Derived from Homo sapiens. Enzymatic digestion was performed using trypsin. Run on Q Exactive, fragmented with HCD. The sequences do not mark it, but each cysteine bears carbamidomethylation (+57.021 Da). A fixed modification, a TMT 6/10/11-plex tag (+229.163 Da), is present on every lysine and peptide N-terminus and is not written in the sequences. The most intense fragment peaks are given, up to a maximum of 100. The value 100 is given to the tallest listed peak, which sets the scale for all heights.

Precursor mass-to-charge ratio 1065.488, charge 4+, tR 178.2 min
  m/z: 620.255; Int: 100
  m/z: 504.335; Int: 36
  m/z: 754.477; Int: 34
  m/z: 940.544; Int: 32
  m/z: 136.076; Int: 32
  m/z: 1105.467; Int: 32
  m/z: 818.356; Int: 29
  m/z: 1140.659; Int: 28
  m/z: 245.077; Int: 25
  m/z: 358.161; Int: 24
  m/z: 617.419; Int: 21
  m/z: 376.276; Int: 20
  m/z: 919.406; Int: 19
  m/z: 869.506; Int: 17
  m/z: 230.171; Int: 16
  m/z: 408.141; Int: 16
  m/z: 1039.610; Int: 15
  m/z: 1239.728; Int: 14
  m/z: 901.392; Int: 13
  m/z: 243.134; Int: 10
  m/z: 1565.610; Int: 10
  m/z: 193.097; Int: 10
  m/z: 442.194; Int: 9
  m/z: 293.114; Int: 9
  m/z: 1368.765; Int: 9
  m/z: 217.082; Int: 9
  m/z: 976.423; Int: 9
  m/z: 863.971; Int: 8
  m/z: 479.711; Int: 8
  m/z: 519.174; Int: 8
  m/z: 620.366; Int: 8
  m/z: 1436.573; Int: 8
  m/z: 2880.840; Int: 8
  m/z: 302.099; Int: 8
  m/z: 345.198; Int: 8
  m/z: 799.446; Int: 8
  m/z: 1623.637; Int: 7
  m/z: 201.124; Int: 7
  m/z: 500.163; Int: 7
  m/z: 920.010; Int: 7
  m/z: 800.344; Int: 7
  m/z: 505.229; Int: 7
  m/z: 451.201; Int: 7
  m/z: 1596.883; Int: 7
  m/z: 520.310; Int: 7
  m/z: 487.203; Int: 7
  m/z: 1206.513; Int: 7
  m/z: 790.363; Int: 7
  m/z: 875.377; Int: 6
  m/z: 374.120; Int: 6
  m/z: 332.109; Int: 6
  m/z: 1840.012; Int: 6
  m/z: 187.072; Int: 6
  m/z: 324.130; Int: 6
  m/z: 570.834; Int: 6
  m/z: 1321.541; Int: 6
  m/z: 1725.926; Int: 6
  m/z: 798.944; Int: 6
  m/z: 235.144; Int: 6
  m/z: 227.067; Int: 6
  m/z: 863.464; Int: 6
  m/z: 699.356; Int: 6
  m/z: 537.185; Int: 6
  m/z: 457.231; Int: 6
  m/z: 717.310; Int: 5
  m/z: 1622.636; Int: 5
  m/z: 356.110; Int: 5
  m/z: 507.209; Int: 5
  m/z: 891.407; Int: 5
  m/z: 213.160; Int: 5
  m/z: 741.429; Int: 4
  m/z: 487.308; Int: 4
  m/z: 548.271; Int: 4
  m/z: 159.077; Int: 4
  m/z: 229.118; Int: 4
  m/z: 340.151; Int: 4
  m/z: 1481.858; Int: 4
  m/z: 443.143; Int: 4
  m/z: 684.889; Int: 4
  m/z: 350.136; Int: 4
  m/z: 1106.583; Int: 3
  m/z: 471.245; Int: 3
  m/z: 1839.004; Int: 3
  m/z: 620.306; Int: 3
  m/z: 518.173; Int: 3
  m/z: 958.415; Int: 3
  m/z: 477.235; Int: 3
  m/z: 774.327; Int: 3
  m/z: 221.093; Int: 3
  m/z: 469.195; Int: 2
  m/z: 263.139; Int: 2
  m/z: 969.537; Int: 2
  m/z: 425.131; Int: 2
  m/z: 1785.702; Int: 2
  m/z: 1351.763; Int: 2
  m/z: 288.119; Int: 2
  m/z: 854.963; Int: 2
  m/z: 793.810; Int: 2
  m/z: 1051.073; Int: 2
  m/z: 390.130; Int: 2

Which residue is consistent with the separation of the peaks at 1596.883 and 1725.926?
Peak-to-peak difference 129.043; matches glutamate (E), residue mass 129.043.

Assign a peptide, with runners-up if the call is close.
  DCDPTTGETDDEGYEDEYVLEDLEVTVADHIQK [99%]

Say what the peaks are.
136.076  Imm-Y
159.077  internal-TG
187.072  internal-GE
193.097  internal-GY-CO
201.124  internal-VT
213.160  internal-VL
217.082  internal-TD
221.093  internal-GY
227.067  internal-DE-H2O
229.118  internal-DL
230.171  whole tag
235.144  internal-YV-CO
243.134  internal-LE
245.077  internal-DE
263.139  internal-YV
288.119  internal-TGE
293.114  internal-YE
302.099  internal-DEG
324.130  internal-ADH
332.109  internal-TDD
340.151  internal-LED-H2O
345.198  b1
350.136  internal-EGY
356.110  internal-EDE-H2O
358.161  internal-LED
374.120  internal-EDE
376.276  y1
390.130  internal-YED-H2O
408.141  internal-YED
457.231  internal-VLED
471.245  internal-LEDL
477.235  a2
487.203  internal-EDLE
487.308  y2-NH3
504.335  y2
505.229  b2
507.209  internal-DEYV
520.310  y7++
537.185  internal-YEDE
570.834  y8++
617.419  y3
620.255  b3
620.366  y9++
684.889  y10++
717.310  b4
741.429  y11++
754.477  y4
790.363  a5
798.944  y12++
799.446  y12++ 13C
800.344  b5-H2O
818.356  b5
863.464  y13++
863.971  y13++ 13C
869.506  y5
891.407  a6
901.392  b6-H2O
919.406  b6
920.010  y14++
940.544  y6
958.415  b7-H2O
969.537  y15++
976.423  b7
1039.610  y7
1051.073  y16++
1105.467  b8
1106.583  y17-H2O++
1140.659  y8
1206.513  b9
1239.728  y9
1321.541  b10
1368.765  y10
1436.573  b11
1481.858  y11
1565.610  b12
1596.883  y12
1622.636  b13
1623.637  b13 13C
1725.926  y13
1785.702  b14
1839.004  y14

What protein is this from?
Coatomer subunit gamma-1 (COPG1, Q9Y678), residues 734 to 766.

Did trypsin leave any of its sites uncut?
It has none.